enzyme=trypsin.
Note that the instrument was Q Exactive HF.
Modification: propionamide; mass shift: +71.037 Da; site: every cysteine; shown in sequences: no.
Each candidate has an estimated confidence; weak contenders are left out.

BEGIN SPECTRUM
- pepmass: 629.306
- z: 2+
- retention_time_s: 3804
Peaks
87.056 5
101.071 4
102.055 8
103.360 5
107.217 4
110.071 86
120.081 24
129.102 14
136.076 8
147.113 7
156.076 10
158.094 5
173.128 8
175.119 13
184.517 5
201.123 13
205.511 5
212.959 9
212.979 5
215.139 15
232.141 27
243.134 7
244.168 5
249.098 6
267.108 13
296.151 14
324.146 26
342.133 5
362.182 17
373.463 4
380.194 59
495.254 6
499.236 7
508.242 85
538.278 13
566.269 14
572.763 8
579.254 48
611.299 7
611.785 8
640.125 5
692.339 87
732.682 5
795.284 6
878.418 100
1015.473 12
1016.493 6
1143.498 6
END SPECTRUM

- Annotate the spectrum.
  m/z 102.055: immonium E
m/z 110.071: immonium H
m/z 158.094: y1-NH3
m/z 173.128: internal-LS-CO
m/z 175.119: y1
m/z 201.123: internal-LS
m/z 215.139: a2
m/z 232.141: y2
m/z 243.134: b2
m/z 249.098: internal-EH-H2O
m/z 267.108: internal-EH
m/z 296.151: internal-HW-CO
m/z 324.146: internal-HW
m/z 362.182: b3-H2O
m/z 380.194: b3
m/z 499.236: y8-H2O²⁺
m/z 508.242: y8²⁺
m/z 538.278: a4
m/z 566.269: b4
m/z 572.763: y9²⁺
m/z 579.254: y5
m/z 692.339: y6
m/z 878.418: y7
m/z 1015.473: y8

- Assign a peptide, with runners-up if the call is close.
  LEHWLSMEGR, 99%